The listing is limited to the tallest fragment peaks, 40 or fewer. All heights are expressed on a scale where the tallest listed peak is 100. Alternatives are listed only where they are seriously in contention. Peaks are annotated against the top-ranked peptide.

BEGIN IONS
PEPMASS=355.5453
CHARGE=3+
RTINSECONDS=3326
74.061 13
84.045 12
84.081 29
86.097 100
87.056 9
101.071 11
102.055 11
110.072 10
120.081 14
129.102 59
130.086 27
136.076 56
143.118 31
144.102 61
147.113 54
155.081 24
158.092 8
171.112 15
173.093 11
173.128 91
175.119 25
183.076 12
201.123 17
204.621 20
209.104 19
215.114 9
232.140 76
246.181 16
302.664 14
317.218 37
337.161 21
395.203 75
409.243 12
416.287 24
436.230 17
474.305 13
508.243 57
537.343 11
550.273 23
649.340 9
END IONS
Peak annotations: y1++ (74.061) | imm Q-NH3 (84.045) | imm K-NH3 (84.081) | imm N (87.056) | imm Q (101.071) | imm H (110.072) | y1-H2O (129.102) | y1-NH3 (130.086) | y1 (147.113) | b2 (209.104) | y2 (246.181) | y3 (317.218) | b3 (337.161) | y4 (416.287) | b4 (436.230) | b5 (550.273) | b6 (649.340)
Possible identities:
- AHQVNVVAVK (99%)
Modified residues: none
Matched intensity: 34%
Bond coverage: 8 of 9
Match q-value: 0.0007
Residues the ladder does not order: A1-H2

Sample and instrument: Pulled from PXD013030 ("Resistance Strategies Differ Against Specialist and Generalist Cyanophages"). The sample: organism: Synechococcus; treatment: cyanophage infection. Peptides were generated by digestion with trypsin. The instrument in this experiment was Q Exactive; ions were fragmented by HCD.